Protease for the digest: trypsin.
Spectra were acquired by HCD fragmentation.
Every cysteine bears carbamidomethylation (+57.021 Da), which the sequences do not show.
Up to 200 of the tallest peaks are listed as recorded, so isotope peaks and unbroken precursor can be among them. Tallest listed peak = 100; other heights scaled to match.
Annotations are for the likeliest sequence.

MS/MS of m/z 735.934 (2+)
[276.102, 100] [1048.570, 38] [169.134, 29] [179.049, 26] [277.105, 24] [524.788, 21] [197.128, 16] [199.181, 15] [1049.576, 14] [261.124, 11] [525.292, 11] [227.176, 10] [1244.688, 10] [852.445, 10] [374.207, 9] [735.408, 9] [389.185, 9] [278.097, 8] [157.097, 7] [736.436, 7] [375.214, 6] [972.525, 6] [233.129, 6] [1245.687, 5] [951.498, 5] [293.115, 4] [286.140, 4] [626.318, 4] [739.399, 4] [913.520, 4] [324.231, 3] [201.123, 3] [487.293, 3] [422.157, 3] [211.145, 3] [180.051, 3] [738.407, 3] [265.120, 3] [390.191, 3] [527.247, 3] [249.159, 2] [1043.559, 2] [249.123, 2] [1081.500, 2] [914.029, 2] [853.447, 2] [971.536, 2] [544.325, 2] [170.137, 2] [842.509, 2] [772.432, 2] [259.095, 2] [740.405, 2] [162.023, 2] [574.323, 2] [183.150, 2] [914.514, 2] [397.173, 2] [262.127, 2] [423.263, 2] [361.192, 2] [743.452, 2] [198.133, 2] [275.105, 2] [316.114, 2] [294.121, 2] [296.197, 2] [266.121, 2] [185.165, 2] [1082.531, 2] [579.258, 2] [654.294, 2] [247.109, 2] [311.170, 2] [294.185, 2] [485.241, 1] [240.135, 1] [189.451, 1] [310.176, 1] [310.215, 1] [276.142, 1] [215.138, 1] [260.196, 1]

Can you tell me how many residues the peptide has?
The peptide is 13 residues long.

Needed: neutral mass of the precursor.
The expression (m/z − 1.00728) × 2 evaluates to 1469.853 Da.

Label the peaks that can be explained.
- 310.176: y2 +YK
- 423.263: y3 +L
- 738.407: y6 +SEV
- 852.445: y7 +N
- 951.498: y8 +V
- 1048.570: y9 +P
- 524.788: y9^2
- 574.323: y10^2 +V
- 1244.688: y11 +P
- 227.176: b2 +IL
- 324.231: b3 +P
- 361.192: y6-NH3^2
- 199.181: a2
- 296.197: int VPV
- 310.215: int LPV
- 311.170: int PVN
- 527.247: int PVNSE
- 626.318: int PVNSEV
- 525.292: y9^2 iso1
- 853.447: y7 iso1
- 1049.576: y9 iso1
- 1245.687: y11 iso1

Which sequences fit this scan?
ILPVPVNSEVLYK
Assignment confidence: 99%

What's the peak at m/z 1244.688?
The signal at m/z 1244.688 is annotated y11: the last 11 residues (PVPVNSEVLYK), charge 1+.

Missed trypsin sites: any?
No site was missed.

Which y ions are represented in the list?
y2, y3, y6, y7, y8, y9, y10 and y11.

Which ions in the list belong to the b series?
b2 and b3.